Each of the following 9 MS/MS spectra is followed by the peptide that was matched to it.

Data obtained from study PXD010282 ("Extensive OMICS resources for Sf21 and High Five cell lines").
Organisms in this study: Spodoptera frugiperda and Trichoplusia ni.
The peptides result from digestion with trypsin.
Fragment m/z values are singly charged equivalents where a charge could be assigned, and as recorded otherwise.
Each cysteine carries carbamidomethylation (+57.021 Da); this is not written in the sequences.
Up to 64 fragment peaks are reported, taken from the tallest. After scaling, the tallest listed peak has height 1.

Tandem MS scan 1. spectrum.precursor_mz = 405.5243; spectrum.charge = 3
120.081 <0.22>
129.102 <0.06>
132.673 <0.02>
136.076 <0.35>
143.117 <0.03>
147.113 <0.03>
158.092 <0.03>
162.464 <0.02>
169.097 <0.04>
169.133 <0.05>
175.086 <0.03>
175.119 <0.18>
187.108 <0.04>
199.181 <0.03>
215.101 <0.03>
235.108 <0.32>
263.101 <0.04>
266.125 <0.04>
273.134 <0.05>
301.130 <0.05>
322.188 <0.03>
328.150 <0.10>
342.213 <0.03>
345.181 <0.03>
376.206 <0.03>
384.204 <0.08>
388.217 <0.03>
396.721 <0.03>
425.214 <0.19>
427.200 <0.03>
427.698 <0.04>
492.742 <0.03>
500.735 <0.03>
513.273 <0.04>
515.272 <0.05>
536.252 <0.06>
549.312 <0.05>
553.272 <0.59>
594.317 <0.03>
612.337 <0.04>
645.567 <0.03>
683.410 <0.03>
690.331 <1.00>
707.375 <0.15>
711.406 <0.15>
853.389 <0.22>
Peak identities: 175.119 -> y1, 425.214 -> y3, 553.272 -> y4, 690.331 -> y5, 853.389 -> y6, 427.200 -> y6++, 500.735 -> y7++, 215.101 -> b2, 158.092 -> y1-NH3, 536.252 -> y4-NH3, 187.108 -> a2, 235.108 -> int(DF-CO), 263.101 -> int(DF), 266.125 -> int(HQ), 273.134 -> int(YH-CO), 301.130 -> int(YH), 120.081 -> imm(F), 136.076 -> imm(Y)
Match: VDFYHQSYR
Assignment confidence: 0.99
Calculated mass: 1213.5516 Da
Precursor error: -0.5 ppm
Cleavages seen: 6 of 8
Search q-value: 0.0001

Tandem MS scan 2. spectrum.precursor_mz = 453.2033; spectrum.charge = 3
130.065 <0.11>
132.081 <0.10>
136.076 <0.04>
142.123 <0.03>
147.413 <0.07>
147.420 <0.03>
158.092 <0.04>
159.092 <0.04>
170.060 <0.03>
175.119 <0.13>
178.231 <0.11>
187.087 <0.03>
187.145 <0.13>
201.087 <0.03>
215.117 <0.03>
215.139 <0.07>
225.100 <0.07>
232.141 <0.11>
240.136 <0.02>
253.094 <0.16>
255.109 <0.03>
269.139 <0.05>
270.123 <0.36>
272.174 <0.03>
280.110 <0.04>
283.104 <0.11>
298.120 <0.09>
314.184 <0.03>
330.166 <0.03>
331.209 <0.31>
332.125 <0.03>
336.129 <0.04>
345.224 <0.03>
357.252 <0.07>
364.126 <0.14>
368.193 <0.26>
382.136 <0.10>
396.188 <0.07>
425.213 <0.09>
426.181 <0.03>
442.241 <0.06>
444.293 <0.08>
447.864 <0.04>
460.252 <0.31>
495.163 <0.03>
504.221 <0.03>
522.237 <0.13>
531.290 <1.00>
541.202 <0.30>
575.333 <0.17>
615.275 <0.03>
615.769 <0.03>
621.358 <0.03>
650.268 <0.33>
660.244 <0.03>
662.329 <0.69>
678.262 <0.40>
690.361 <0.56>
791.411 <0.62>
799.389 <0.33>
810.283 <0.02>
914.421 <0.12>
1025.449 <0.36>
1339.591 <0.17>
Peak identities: 175.119 -> y1, 232.141 -> y2, 331.209 -> y3, 460.252 -> y4, 531.290 -> y5, 662.329 -> y6, 799.389 -> y7, 914.421 -> y8, 522.237 -> y9++, 615.275 -> y10++, 158.092 -> y1-NH3, 215.117 -> y2-NH3, 314.184 -> y3-NH3, 442.241 -> y4-H2O, 1025.449 -> y9-H2O, 298.120 -> b2-NH3, 426.181 -> b3-H2O, 541.202 -> b4-H2O, 678.262 -> b5-H2O, 810.283 -> b6-NH3, 201.087 -> int(AE), 225.100 -> int(DH-CO), 253.094 -> int(DH), 332.125 -> int(MAE), 364.126 -> int(EDH-H2O), 382.136 -> int(EDH), 159.092 -> imm(W)
Match: QWEDHMAEVGR
Assignment confidence: 0.99
Calculated mass: 1356.5881 Da
Precursor error: -0.0 ppm
Cleavages seen: 10 of 10
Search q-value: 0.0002

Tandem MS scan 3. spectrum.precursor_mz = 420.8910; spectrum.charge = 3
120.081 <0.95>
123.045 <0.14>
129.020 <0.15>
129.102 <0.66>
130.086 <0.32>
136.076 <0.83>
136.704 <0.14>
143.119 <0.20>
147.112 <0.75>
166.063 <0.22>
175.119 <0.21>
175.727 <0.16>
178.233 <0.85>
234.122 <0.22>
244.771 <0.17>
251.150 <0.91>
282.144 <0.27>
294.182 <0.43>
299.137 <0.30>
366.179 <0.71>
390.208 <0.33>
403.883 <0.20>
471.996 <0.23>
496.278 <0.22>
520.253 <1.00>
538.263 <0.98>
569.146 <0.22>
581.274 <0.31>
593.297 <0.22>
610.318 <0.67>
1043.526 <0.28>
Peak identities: 147.112 -> y1, 294.182 -> y2, 496.278 -> y4, 610.318 -> y5, 251.150 -> b2, 366.179 -> b3, 538.263 -> b5, 129.102 -> y1-H2O, 130.086 -> y1-NH3, 593.297 -> y5-NH3, 520.253 -> b5-H2O, 120.081 -> imm(F)
Match: LHDATINTTFK
Assignment confidence: 0.99
Calculated mass: 1259.6510 Da
Precursor error: +0.1 ppm
Cleavages seen: 7 of 10
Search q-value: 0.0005
Species: Trichoplusia ni

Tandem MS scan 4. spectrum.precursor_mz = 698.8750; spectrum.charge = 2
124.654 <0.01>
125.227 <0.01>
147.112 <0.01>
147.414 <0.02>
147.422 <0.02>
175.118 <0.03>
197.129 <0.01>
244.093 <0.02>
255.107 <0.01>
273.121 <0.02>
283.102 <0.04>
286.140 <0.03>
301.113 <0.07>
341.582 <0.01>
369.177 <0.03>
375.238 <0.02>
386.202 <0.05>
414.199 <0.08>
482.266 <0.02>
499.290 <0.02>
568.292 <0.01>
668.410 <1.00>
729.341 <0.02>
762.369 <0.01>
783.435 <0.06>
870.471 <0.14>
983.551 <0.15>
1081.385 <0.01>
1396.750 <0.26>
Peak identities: 175.118 -> y1, 375.238 -> y3, 668.410 -> y6, 783.435 -> y7, 870.471 -> y8, 983.551 -> y9, 286.140 -> b3, 414.199 -> b5, 729.341 -> b8, 386.202 -> a5, 1396.750 -> p, 197.129 -> int(PV), 244.093 -> int(DGA), 301.113 -> int(GDGA)
Match: LGDGALSDPPVTVR
Assignment confidence: 0.99
Calculated mass: 1395.7358 Da
Precursor error: -0.2 ppm
Cleavages seen: 7 of 13
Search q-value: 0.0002
Species: Trichoplusia ni

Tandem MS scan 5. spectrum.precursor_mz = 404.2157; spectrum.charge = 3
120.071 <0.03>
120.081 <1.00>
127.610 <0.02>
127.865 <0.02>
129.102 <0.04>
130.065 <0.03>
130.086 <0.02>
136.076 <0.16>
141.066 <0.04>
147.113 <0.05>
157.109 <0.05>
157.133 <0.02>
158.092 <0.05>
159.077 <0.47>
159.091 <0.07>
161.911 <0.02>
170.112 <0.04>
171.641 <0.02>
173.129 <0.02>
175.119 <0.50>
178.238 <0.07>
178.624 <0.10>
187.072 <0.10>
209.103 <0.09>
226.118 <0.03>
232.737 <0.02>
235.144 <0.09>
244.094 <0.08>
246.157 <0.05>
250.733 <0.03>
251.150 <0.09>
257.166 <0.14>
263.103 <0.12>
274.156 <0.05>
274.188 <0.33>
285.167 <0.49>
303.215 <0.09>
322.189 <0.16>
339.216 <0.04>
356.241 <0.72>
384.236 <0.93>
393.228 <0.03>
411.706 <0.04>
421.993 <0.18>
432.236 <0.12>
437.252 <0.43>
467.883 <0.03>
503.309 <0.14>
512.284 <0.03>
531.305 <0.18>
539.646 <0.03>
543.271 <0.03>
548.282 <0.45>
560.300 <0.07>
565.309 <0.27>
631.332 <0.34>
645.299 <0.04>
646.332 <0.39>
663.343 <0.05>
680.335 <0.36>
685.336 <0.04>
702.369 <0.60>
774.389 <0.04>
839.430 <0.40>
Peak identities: 175.119 -> y1, 274.188 -> y2, 437.252 -> y3, 565.309 -> y4, 680.335 -> y5, 285.167 -> b2, 384.236 -> b3, 531.305 -> b4, 646.332 -> b5, 774.389 -> b6, 157.109 -> y1-H2O, 158.092 -> y1-NH3, 548.282 -> y4-NH3, 356.241 -> a3, 503.309 -> a4, 244.094 -> int(DQ), 263.103 -> int(FD), 120.081 -> imm(F), 136.076 -> imm(Y)
Match: RQVFDQYVR
Assignment confidence: 0.99
Calculated mass: 1209.6255 Da
Precursor error: -0.2 ppm
Cleavages seen: 7 of 8
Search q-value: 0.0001

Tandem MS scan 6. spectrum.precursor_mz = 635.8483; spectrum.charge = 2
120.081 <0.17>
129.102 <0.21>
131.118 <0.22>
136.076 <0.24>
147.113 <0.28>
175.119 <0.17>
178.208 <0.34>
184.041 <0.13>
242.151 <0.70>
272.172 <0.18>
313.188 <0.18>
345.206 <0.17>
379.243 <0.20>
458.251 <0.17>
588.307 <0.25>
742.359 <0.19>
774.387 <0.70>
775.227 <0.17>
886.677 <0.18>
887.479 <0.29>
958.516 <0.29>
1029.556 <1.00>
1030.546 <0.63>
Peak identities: 175.119 -> y1, 588.307 -> y6, 774.387 -> y7, 887.479 -> y8, 958.516 -> y9, 1029.556 -> y10, 242.151 -> b2, 313.188 -> b3
Match: LQAALWAAAAER
Assignment confidence: 0.99
Calculated mass: 1269.6830 Da
Precursor error: -0.7 ppm
Cleavages seen: 6 of 11
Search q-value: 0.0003
Species: Trichoplusia ni

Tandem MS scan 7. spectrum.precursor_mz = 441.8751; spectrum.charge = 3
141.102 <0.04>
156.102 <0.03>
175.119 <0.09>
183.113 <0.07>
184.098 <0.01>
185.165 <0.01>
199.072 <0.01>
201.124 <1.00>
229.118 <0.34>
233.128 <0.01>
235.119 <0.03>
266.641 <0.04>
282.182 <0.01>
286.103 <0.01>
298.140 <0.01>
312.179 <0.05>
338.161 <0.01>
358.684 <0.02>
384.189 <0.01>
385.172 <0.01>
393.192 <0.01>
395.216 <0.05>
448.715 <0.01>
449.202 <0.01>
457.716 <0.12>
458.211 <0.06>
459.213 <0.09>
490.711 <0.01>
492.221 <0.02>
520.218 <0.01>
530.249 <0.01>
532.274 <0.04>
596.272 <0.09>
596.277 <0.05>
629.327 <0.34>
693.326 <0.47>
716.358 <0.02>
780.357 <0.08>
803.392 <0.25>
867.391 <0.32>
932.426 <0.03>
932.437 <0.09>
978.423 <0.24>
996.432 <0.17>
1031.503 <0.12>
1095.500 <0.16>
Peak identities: 175.119 -> y1, 312.179 -> y2, 459.213 -> y3, 596.272 -> y4, 693.326 -> y5, 780.357 -> y6, 867.391 -> y7, 996.432 -> y8, 1095.500 -> y9, 229.118 -> b2, 395.216 -> y3-CH4SO, 532.274 -> y4-CH4SO, 629.327 -> y5-CH4SO, 716.358 -> y6-CH4SO, 803.392 -> y7-CH4SO, 932.437 -> y8-CH4SO, 978.423 -> y8-H2O, 1031.503 -> y9-CH4SO, 596.277 -> y10-NH3++, 201.124 -> a2, 235.119 -> int(PH)
Match: DLVESSPHM(ox)HR
Assignment confidence: 0.99
Calculated mass: 1322.6037 Da
Precursor error: -0.2 ppm
Cleavages seen: 9 of 10
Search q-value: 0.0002
Species: Trichoplusia ni

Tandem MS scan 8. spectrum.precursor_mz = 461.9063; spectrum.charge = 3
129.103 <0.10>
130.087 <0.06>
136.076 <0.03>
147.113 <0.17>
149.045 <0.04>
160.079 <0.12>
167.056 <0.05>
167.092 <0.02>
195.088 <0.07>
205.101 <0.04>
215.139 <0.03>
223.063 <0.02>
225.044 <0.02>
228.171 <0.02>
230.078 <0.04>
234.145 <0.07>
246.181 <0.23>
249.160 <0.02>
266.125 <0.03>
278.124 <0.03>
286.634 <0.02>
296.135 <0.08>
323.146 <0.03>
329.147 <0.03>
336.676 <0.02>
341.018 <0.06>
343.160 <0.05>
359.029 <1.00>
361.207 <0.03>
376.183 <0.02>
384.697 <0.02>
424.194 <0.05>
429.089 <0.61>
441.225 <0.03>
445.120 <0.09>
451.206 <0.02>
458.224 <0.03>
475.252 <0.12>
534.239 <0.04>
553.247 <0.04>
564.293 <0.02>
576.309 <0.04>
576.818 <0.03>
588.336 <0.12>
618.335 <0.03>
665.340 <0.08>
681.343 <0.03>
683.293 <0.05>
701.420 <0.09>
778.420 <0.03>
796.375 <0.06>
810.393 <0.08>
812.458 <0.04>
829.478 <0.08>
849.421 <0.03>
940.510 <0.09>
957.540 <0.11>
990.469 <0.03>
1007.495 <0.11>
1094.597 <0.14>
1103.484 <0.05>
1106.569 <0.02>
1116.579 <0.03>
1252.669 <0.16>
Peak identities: 147.113 -> y1, 246.181 -> y2, 361.207 -> y3, 475.252 -> y4, 588.336 -> y5, 701.420 -> y6, 829.478 -> y7, 957.540 -> y8, 1094.597 -> y9, 576.309 -> y10++, 1252.669 -> y11, 278.124 -> b5++, 683.293 -> b6, 796.375 -> b7, 129.103 -> y1-H2O, 130.087 -> y1-NH3, 228.171 -> y2-H2O, 458.224 -> y4-NH3, 812.458 -> y7-NH3, 940.510 -> y8-NH3, 205.101 -> a2, 296.135 -> int(TGH), 323.146 -> int(GHQ), 329.147 -> int(NDV), 343.160 -> int(IND), 424.194 -> int(TGHQ), 451.206 -> int(GHQQ)
Match: MTGHQQLINDVK
Assignment confidence: 0.99
Calculated mass: 1382.6976 Da
Precursor error: -0.4 ppm
Cleavages seen: 11 of 11
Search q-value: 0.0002

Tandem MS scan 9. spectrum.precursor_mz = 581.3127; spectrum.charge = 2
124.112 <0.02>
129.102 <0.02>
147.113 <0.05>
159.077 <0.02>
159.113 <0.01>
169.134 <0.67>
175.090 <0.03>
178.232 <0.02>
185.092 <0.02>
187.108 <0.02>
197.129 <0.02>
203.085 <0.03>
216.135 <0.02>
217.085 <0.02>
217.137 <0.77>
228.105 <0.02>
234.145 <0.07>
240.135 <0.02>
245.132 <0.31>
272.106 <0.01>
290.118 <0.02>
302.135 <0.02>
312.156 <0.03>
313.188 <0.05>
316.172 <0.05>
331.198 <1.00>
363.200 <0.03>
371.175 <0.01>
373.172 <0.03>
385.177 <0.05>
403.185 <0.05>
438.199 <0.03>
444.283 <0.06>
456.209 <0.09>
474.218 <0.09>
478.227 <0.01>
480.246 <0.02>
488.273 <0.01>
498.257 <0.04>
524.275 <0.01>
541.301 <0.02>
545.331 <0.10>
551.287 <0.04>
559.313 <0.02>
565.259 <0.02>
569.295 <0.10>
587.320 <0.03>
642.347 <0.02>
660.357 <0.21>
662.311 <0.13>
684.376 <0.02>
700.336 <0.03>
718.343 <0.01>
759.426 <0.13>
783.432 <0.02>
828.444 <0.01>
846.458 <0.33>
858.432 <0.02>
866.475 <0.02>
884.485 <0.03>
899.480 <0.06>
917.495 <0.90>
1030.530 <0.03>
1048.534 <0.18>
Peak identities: 147.113 -> y1, 234.145 -> y2, 331.198 -> y3, 444.283 -> y4, 545.331 -> y5, 660.357 -> y6, 759.426 -> y7, 846.458 -> y8, 917.495 -> y9, 1048.534 -> y10, 245.132 -> b2, 316.172 -> b3, 718.343 -> b7, 129.102 -> y1-H2O, 216.135 -> y2-H2O, 313.188 -> y3-H2O, 642.347 -> y6-H2O, 828.444 -> y8-H2O, 899.480 -> y9-H2O, 1030.530 -> y10-H2O, 700.336 -> b7-H2O, 217.137 -> a2, 159.077 -> int(AS), 159.113 -> int(SV-CO), 175.090 -> int(MA-CO), 185.092 -> int(PS), 187.108 -> int(SV), 203.085 -> int(MA), 272.106 -> int(MAS-H2O), 290.118 -> int(MAS), 302.135 -> int(SVD), 373.172 -> int(ASVD), 403.185 -> int(SVDT)
Match: LMASVDTIPSK
Assignment confidence: 0.99
Calculated mass: 1160.6111 Da
Precursor error: -0.2 ppm
Cleavages seen: 10 of 10
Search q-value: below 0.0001
Species: Trichoplusia ni